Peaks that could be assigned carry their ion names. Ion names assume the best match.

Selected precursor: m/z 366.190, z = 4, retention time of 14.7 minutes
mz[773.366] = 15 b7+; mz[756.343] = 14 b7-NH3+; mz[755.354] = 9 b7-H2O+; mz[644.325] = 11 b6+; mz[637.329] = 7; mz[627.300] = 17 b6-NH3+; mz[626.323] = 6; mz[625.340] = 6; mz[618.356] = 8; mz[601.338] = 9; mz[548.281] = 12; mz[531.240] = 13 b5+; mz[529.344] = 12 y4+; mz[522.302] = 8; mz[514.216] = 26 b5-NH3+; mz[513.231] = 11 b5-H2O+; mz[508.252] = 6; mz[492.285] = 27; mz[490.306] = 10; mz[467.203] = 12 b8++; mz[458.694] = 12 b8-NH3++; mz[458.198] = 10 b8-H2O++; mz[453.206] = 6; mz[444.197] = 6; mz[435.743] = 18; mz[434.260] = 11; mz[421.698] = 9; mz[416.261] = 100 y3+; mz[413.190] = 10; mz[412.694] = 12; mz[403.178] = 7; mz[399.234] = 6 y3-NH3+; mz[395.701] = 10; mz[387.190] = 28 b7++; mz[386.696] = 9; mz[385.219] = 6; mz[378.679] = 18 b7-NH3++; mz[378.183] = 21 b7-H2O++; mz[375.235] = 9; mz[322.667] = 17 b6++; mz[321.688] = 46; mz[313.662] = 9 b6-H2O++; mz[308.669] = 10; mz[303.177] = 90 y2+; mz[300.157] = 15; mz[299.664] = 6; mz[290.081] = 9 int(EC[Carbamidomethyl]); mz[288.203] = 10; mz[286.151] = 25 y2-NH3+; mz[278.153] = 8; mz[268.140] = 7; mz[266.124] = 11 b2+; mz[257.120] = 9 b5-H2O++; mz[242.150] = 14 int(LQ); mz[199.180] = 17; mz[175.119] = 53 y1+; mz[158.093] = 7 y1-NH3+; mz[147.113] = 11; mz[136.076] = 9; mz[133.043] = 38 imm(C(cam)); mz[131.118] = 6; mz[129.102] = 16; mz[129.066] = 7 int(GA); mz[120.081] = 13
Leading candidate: QHHGALEC[Carbamidomethyl]LLQR
Probability correct: 99%
Modifications: carbamidomethylation on C8 | Share of listed intensity explained: 62% | Bond coverage: 8 of 11 | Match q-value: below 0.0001 | Source protein: Piwi-like protein 2 (Piwil2, Q8CDG1) | Organism: Mus musculus | Neutral mass: 1460.731 Da | Residues whose order the peaks leave open: Q1-H2, H3-A5

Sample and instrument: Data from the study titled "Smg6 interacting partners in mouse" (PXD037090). This sample is of Mus musculus origin. The sample: material: chromatoid body from testis; genotype: control (Smg6 floxed, Ngn3-Cre negative); extract: DDX4 immunoprecipitation (chromatoid body isolation). Proteins were digested with trypsin. Instrument: LTQ Orbitrap Elite, HCD.